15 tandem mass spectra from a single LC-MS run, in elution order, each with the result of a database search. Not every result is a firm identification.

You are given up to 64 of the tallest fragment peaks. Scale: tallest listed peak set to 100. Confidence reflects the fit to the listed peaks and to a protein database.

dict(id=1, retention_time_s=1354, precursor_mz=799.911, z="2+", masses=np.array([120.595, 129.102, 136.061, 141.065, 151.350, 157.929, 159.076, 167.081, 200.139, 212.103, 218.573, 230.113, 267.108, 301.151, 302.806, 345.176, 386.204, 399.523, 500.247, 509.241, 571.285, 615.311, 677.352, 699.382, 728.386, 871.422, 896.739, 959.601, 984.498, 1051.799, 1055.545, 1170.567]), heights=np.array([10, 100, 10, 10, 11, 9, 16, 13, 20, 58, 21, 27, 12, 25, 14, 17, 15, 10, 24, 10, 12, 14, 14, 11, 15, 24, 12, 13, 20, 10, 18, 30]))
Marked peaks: 500.25 y4; 571.29 y5; 699.38 y6; 871.42 y8; 984.50 y9; 1055.55 y10; 1170.57 y11; 159.08 b2; 230.11 b3; 301.15 b4; 615.31 b7; 728.39 b8; 129.10 y1-H2O; 345.18 y3-H2O; 141.07 b2-H2O; 212.10 b3-H2O; 200.14 int(AK); 267.11 int(HE); 386.20 int(AAKD)
Top candidate: ASAAKDALGDKAHESK
Conf.: confident, 99%

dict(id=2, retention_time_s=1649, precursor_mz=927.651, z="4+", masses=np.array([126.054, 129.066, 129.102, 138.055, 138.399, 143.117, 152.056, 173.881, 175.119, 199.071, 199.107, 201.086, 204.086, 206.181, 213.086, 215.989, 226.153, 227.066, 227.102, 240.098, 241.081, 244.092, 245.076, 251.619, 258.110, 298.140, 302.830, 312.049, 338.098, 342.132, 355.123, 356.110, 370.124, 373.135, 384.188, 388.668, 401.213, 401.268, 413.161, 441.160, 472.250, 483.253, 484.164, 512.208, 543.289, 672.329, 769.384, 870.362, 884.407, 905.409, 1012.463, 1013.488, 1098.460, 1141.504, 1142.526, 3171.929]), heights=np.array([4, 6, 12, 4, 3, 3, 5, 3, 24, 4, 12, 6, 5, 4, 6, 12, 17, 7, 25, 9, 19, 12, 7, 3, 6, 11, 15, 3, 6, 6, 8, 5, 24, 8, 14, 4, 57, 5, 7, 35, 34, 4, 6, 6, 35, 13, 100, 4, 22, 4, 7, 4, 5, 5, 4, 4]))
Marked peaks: 175.12 y1; 401.21 y3; 472.25 y4; 543.29 y5; 672.33 y6; 769.38 y7; 884.41 y8; 1012.46 y9; 1141.50 y10; 241.08 b2; 370.12 b3; 441.16 b4; 384.19 y3-NH3; 213.09 a2; 342.13 a3; 199.11 int(PE-CO); 201.09 int(EA); 226.15 int(PK); 227.07 int(DE-H2O); 227.10 int(PE); 240.10 int(QE-H2O); 244.09 int(QD); 245.08 int(DE); 258.11 int(QE); 298.14 int(PEA); 355.12 int(EQD-H2O); 373.14 int(EQD); 483.25 int(PKQE)
Top candidate: [Gln->pyro-Glu]-QEEAAPKQEQEREQGSEQEEQDEQDPEAAPER
Conf.: fairly confident, 90%

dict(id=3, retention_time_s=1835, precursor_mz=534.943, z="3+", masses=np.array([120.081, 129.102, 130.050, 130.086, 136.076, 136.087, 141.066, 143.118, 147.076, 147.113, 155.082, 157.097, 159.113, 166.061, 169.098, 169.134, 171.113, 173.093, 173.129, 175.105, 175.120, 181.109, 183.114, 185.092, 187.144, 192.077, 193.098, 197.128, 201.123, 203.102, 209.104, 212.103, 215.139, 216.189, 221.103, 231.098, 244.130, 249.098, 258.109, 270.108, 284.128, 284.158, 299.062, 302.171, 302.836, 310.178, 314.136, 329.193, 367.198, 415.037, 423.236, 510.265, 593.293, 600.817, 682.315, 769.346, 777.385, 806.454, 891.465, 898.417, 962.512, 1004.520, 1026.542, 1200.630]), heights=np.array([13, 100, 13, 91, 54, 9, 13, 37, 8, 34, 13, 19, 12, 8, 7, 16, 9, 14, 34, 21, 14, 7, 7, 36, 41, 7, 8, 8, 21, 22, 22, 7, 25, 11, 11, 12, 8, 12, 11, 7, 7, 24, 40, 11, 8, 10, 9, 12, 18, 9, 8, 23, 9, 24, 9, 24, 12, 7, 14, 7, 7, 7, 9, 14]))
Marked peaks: 147.11 y1; 310.18 y2; 367.20 y3; 593.29 y5; 777.39 y7; 1004.52 y9; 1200.63 y11; 600.82 y11++; 203.10 b2; 129.10 y1-H2O; 130.09 y1-NH3; 147.08 y2-NH3++; 185.09 b2-H2O; 314.14 b3-H2O; 175.11 a2; 136.08 immonium Y
Top candidate: TTEAPVARPSPEGYK
Conf.: confident, 99%

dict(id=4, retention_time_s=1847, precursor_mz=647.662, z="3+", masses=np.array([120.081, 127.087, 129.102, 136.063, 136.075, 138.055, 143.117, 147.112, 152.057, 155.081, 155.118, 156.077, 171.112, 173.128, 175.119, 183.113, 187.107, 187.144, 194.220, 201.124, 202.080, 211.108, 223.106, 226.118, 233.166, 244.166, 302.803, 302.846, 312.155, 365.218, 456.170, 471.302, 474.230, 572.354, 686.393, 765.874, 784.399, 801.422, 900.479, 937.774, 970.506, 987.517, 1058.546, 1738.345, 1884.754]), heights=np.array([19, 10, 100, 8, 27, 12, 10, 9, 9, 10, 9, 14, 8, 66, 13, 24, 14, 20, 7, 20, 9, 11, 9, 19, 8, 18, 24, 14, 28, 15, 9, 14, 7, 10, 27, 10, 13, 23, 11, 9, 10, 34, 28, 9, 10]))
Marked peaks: 147.11 y1; 244.17 y2; 471.30 y4; 572.35 y5; 686.39 y6; 801.42 y7; 900.48 y8; 987.52 y9; 1058.55 y10; 765.87 y14++; 211.11 b2; 312.16 b3; 129.10 y1-H2O; 784.40 y7-NH3; 970.51 y9-NH3; 183.11 a2
Top candidate: [Gln->pyro-Glu]-QVTVDDNKASVDNTARPK
Conf.: confident, 99%

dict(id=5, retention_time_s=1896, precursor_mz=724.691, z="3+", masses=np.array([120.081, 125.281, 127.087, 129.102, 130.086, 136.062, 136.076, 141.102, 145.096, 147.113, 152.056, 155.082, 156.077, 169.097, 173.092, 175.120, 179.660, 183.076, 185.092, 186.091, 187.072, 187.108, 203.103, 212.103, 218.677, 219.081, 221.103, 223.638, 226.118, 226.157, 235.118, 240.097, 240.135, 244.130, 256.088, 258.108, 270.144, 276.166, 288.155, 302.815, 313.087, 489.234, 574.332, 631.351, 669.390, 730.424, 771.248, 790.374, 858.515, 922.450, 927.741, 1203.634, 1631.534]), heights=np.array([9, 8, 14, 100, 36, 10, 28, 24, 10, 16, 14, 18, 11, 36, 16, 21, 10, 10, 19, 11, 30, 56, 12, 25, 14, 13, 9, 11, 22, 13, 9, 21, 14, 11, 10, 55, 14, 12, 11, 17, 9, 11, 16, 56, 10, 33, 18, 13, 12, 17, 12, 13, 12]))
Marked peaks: 175.12 y1; 276.17 y2; 574.33 y5; 631.35 y6; 730.42 y7; 858.52 y8; 1203.63 y11; 922.45 y18++; 187.07 b2; 258.11 b3; 240.10 b3-H2O; 240.14 int(AAP); 270.14 int(PAT)
Top candidate: EGAAPATNGEASEEKVGGLQTR
Conf.: fairly confident, 90%

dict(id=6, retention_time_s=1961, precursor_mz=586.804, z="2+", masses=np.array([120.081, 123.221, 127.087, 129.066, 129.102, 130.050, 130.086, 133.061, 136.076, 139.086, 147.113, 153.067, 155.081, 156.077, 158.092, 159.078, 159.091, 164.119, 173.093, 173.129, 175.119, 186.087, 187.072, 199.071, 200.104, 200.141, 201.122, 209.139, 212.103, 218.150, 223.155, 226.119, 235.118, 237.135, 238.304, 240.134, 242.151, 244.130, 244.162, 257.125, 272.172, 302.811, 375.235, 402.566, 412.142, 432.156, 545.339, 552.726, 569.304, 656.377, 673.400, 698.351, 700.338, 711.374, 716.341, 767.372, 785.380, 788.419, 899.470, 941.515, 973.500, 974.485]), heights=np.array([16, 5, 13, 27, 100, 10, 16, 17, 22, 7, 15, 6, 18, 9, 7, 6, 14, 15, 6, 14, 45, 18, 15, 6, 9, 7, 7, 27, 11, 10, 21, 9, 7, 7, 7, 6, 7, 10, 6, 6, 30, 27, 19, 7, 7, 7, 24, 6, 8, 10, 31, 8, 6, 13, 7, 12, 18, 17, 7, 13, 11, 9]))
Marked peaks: 175.12 y1; 375.24 y3; 545.34 y5; 673.40 y6; 788.42 y7; 973.50 y9; 129.07 b2; 200.10 b3; 257.13 b4; 158.09 y1-NH3; 656.38 y6-NH3; 899.47 y8-NH3
Top candidate: GAAGQDQGISIR
Conf.: confident, 99%

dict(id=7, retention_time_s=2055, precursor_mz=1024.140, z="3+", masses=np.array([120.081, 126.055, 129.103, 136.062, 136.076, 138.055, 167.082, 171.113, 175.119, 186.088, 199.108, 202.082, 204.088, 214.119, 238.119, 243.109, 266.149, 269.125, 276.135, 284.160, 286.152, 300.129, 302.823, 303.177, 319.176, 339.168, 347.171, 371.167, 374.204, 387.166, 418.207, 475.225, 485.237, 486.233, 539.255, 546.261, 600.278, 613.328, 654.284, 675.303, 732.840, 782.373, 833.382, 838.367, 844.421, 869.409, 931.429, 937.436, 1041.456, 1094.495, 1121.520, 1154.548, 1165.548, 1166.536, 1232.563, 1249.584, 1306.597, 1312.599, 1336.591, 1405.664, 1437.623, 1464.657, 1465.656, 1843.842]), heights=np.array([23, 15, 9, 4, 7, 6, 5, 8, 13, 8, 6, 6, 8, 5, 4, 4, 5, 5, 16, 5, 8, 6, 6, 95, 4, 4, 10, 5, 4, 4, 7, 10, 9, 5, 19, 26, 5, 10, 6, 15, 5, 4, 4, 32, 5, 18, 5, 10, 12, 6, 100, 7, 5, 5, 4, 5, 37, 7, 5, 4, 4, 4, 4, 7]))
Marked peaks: 175.12 y1; 303.18 y2; 418.21 y3; 475.23 y4; 238.12 y4++; 546.26 y5; 675.30 y6; 838.37 y7; 937.44 y8; 1121.52 y10; 1249.58 y11; 1306.60 y12; 1405.66 y13; 199.11 b2; 485.24 b5; 613.33 b6; 844.42 b9; 1094.50 b11; 1165.55 b12; 1336.59 b15; 1464.66 b16; 732.84 b16++; 833.38 b18++; 286.15 y2-NH3; 1232.56 y11-NH3; 339.17 b4-H2O; 171.11 a2; 186.09 int(GQ); 202.08 int(SN); 214.12 int(NV); 243.11 int(GGQ); 266.15 int(PSV-H2O); 284.16 int(PSV); 300.13 int(GGGQ); 136.08 immonium Y; 1465.66 b16 13C
Top candidate: PTGTQKSGSSYAGGGQSNVGQPSVYEAGDQR
Conf.: confident, 99%

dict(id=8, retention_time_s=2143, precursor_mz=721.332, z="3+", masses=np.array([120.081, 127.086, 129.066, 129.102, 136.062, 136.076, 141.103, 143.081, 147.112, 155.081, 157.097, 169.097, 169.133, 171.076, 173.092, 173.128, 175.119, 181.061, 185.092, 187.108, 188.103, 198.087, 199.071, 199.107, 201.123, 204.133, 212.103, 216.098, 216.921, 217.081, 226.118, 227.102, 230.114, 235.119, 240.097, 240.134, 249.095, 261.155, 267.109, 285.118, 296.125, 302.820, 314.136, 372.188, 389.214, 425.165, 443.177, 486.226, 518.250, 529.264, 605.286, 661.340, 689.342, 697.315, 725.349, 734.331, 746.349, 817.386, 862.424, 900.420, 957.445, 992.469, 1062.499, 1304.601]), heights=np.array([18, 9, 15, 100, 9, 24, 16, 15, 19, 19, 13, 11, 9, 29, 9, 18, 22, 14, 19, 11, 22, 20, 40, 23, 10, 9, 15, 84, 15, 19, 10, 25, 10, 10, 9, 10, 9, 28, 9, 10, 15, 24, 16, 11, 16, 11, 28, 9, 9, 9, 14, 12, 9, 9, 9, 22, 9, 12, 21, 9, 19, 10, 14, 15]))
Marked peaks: 147.11 y1; 204.13 y2; 261.16 y3; 389.21 y4; 518.25 y5; 605.29 y6; 734.33 y7; 862.42 y8; 1062.50 y10; 1304.60 y12; 817.39 y15++; 216.10 b2; 129.10 y1-H2O; 187.11 y2-NH3; 372.19 y4-NH3; 198.09 b2-H2O; 199.07 b2-NH3; 285.12 b3-H2O; 188.10 a2; 296.13 int(SPE-H2O); 314.14 int(SPE); 443.18 int(PESE)
Top candidate: NTSPESEINQAEKESEQGGK
Conf.: confident, 99%

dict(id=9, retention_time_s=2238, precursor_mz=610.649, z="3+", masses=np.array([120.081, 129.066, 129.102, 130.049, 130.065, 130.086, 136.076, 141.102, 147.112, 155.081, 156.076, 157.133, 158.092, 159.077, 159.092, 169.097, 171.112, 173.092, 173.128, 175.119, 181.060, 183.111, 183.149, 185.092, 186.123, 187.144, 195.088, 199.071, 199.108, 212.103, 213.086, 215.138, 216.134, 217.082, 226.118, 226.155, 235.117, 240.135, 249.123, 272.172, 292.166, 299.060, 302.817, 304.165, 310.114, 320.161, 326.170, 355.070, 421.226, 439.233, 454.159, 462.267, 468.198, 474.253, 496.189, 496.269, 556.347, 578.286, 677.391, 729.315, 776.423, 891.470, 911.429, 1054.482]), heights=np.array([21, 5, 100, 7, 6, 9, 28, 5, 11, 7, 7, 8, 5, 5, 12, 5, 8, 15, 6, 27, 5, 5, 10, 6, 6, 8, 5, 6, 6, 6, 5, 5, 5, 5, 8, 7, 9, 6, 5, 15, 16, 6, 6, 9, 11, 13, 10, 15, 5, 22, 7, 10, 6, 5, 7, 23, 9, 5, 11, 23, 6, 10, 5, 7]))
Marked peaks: 175.12 y1; 462.27 y4; 677.39 y6; 729.32 b6; 1054.48 b9; 158.09 y1-NH3
Top candidate: EREEGQPLDVSKISSR
Conf.: fairly confident, 90%

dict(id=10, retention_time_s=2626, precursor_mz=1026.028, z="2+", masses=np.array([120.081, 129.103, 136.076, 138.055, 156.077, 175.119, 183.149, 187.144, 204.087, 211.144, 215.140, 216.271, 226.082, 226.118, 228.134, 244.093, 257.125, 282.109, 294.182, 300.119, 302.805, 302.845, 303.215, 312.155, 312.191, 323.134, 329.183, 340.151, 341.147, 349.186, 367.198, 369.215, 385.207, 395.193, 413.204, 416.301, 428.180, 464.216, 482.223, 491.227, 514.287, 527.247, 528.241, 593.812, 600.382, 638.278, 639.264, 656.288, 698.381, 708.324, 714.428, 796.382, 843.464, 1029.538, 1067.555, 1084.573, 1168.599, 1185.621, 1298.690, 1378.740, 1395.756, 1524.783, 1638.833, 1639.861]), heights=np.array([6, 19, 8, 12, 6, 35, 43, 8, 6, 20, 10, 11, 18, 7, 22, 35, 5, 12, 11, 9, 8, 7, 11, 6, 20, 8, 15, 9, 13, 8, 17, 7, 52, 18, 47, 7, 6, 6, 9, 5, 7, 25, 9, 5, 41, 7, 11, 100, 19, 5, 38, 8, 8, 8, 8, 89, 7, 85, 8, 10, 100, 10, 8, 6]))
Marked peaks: 175.12 y1; 303.22 y2; 416.30 y3; 600.38 y5; 714.43 y6; 843.46 y7; 514.29 y9++; 1084.57 y10; 1185.62 y11; 1298.69 y12; 1395.76 y13; 698.38 y13++; 1524.78 y14; 1638.83 y15; 300.12 b3; 413.20 b4; 527.25 b5; 656.29 b6; 1067.56 y10-NH3; 1168.60 y11-NH3; 1378.74 y13-NH3; 282.11 b3-H2O; 395.19 b4-H2O; 638.28 b6-H2O; 639.26 b6-NH3; 385.21 a4; 183.15 int(PI-CO); 187.14 int(TL-CO); 211.14 int(PI); 215.14 int(TL); 226.08 int(NE-H2O); 228.13 int(LN); 244.09 int(NE); 294.18 int(PIT-H2O); 312.19 int(PIT); 323.13 int(NEP-H2O); 329.18 int(TLN); 341.15 int(NEP); 369.22 int(PITG); 428.18 int(PSEN)
Top candidate: [Gln->pyro-Glu]-QSTLNEPITGPSENPSLKR
Conf.: confident, 99%

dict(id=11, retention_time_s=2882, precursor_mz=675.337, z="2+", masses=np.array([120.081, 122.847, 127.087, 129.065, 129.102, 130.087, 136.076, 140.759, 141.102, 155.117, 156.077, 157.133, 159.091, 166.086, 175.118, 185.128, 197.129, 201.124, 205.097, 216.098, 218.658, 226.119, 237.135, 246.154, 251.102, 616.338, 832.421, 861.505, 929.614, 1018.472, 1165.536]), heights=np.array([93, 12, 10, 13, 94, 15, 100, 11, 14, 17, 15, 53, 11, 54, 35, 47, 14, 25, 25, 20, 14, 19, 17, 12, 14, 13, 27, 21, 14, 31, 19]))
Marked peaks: 175.12 y1; 246.15 y2; 616.34 y5; 832.42 y7; 1018.47 y9; 1165.54 y10; 185.13 b2; 157.13 a2; 120.08 immonium F
Top candidate: ALFGETDEQIAR
Conf.: confident, 99%

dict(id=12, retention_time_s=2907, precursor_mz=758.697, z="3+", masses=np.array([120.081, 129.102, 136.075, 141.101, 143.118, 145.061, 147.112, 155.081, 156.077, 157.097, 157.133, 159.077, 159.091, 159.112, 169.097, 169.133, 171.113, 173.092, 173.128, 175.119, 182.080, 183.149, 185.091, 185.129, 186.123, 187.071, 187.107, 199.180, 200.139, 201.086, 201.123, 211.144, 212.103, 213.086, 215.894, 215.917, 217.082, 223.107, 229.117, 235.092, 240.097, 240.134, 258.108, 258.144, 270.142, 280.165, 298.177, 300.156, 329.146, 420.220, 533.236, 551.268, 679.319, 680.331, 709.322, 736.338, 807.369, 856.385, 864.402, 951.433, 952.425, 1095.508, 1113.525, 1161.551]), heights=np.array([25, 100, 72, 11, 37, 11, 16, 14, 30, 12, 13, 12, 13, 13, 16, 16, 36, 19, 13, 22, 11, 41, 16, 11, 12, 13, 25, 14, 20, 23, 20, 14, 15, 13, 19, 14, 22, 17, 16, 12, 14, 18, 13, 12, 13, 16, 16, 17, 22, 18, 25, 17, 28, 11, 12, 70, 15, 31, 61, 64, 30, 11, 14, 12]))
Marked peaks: 175.12 y1; 420.22 y4; 551.27 y5; 679.32 y7; 736.34 y8; 807.37 y9; 864.40 y10; 951.43 y11; 1161.55 y13; 171.11 b2; 258.14 b3; 1113.53 b11; 240.13 b3-H2O; 1095.51 b11-H2O; 143.12 a2; 280.17 int(LSP-H2O); 298.18 int(LSP)
Top candidate: GLSPPGKMEDTPLSGAGGAMSTGR
Conf.: fairly confident, 90%

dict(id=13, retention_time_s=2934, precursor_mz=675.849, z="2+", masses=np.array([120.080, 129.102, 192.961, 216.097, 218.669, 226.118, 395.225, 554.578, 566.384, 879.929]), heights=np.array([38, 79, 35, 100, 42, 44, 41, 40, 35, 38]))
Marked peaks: 395.23 y3; 216.10 b2; 129.10 y1-H2O; 120.08 immonium F
Top candidate: SQLDSPQSLFTK
Conf.: tentative, 60%

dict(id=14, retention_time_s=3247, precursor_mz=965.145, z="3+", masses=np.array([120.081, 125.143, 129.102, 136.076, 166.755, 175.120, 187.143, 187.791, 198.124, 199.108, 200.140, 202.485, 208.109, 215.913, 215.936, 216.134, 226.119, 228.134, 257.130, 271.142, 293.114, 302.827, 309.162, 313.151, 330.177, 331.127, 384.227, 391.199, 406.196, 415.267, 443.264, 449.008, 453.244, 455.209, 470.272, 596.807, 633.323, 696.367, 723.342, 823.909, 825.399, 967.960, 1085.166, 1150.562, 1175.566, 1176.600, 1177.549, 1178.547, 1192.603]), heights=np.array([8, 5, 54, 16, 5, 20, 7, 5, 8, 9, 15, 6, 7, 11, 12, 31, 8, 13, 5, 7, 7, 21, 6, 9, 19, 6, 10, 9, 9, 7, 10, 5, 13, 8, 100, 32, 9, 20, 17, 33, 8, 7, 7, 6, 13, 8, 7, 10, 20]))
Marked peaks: 175.12 y1; 470.27 y4; 696.37 y6; 1192.60 y10; 596.81 y10++; 823.91 y14++; 216.13 b2; 330.18 b3; 443.26 b4; 453.24 y4-NH3; 198.12 b2-H2O; 199.11 b2-NH3; 313.15 b3-NH3; 415.27 a4; 200.14 int(NL-CO); 228.13 int(NL); 293.11 int(YE); 391.20 int(NLY); 406.20 int(LYE); 723.34 int(PNREPE); 136.08 immonium Y
Top candidate: SKNLYELLGNDPELDPNREPEPPTR
Conf.: fairly confident, 90%

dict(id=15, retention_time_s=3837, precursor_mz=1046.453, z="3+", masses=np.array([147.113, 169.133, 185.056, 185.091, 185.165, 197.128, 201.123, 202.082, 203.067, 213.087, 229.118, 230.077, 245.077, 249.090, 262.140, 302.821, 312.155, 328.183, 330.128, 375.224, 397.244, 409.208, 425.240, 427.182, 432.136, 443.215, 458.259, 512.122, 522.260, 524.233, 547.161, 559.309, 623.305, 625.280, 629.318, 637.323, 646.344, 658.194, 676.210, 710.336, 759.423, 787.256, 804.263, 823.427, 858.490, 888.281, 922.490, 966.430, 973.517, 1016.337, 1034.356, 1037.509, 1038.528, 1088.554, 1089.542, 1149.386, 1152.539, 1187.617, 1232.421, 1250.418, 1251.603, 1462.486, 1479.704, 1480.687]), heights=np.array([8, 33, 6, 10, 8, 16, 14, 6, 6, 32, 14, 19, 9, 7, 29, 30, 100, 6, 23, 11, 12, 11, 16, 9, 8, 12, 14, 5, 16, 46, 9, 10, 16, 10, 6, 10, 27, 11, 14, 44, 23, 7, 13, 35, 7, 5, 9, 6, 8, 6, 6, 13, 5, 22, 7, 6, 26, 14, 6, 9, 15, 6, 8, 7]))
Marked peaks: 147.11 y1; 262.14 y2; 375.22 y3; 522.26 y4; 623.31 y5; 312.16 y5++; 710.34 y6; 823.43 y7; 922.49 y8; 1037.51 y9; 1152.54 y10; 1251.60 y11; 1479.70 y13; 230.08 b2; 432.14 b4; 547.16 b5; 676.21 b6; 804.26 b7; 1034.36 b9; 1149.39 b10; 1250.42 b11; 1462.49 b13; 458.26 y4-CH4SO; 559.31 y5-CH4SO; 646.34 y6-CH4SO; 759.42 y7-CH4SO; 858.49 y8-CH4SO; 973.52 y9-CH4SO; 1187.62 y11-CH4SO; 658.19 b6-H2O; 888.28 b8-NH3; 1016.34 b9-H2O; 1232.42 b11-H2O; 202.08 a2; 169.13 int(PV-CO); 185.06 int(DS-H2O); 185.09 int(PD-CO); 197.13 int(PV); 201.12 int(LS); 203.07 int(DS); 213.09 int(PD); 229.12 int(DI); 245.08 int(DE); 249.09 int(TM[Oxidation]); 330.13 int(VDD); 409.21 int(PDPV); 425.24 int(PVDI); 427.18 int(DPVD); 443.22 int(DIVD); 524.23 int(PDPVD); 637.32 int(PDPVDI)
Top candidate: NDSDDEQTEDTPDPVDIVDDVLSTM[Oxidation]IDK
Conf.: confident, 99%

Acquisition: The sample: material: conidial surface peptides (trypsin shaving); medium: potato dextrose agar. The enzyme used for digestion was trypsin. Acquisition instrument: Q Exactive HF.